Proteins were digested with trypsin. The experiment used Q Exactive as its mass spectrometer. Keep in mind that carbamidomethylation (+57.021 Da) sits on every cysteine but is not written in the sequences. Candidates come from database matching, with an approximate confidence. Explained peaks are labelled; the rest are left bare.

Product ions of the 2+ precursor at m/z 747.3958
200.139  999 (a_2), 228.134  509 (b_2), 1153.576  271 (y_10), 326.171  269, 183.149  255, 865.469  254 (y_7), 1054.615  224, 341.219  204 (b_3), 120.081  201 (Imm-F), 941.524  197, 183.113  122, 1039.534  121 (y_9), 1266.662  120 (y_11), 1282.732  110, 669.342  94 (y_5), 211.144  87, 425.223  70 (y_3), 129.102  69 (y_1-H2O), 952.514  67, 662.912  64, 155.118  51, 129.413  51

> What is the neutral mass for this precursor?
1492.777 Da, found by subtracting 1.00728 from the m/z and multiplying the difference by 2.

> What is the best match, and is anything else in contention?
NLLNSSPVMLFMK, confident, 99%

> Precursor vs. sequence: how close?
Computed m/z 747.3964, giving -0.8 ppm error.

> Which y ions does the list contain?
y3, y5, y7, y9, y10 and y11.

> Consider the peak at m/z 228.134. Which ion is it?
Peak at m/z 228.134, assigned b_2: the first 2 residues (NL), charge 1+.

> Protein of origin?
Thioredoxin domain-containing protein (LOC101246589, A0A3Q7F5W7), residues 399 to 411.